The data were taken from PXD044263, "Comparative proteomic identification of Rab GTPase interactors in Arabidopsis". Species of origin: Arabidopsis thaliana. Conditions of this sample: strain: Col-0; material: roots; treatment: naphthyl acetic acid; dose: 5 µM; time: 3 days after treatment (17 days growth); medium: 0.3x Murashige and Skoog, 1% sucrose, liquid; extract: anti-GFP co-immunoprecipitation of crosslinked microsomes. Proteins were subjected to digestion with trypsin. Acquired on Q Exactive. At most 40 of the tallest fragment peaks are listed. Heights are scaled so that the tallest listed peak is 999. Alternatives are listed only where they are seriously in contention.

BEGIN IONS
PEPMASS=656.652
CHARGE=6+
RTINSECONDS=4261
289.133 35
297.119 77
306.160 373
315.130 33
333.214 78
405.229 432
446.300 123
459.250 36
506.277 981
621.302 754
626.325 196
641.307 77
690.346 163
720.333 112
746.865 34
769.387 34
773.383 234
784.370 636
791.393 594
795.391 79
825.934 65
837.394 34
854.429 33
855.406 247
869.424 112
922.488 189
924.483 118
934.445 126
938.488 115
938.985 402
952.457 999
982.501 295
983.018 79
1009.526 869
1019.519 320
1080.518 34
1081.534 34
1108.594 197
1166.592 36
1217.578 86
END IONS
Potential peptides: {"FGLKEDTIDFIGHAVALHC[Carbamidomethyl]NDNHLHQPAYDTVMR": "90%"}
Modifications: carbamidomethylation on C19
Molecular formula: C173H260N50O52S2
Monoisotopic mass: 3933.8679 Da
Share of listed intensity explained: 65%
Backbone bonds with an ion: 13 of 33
Assignments:
| m/z | ion |
|---|---|
| 952.457 | y(8) |
| 506.277 | y(4) |
| 621.302 | y(5) |
| 784.370 | y(6) |
| 791.393 | b(7) |
| 405.229 | y(3) |
| 306.160 | y(2) |
| 1019.519 | b(9) |
| 855.406 | y(7) |
| 773.383 | b(7)-H2O |
| 690.346 | b(6) |
| 934.445 | y(8)-H2O |
| 1217.578 | y(10) |
| 983.018 | b(18)^2+ |
| 289.133 | y(2)-NH3 |
| 1080.518 | y(9) |
| 837.394 | y(7)-H2O |
Further peaks fit a co-eluting peptide: GFVSDDFVLSVK (2+, m/z 656.84): y(3) 333.214, y(4) 446.300, y(8) 922.488, y(9) 1009.526, y(10) 1108.594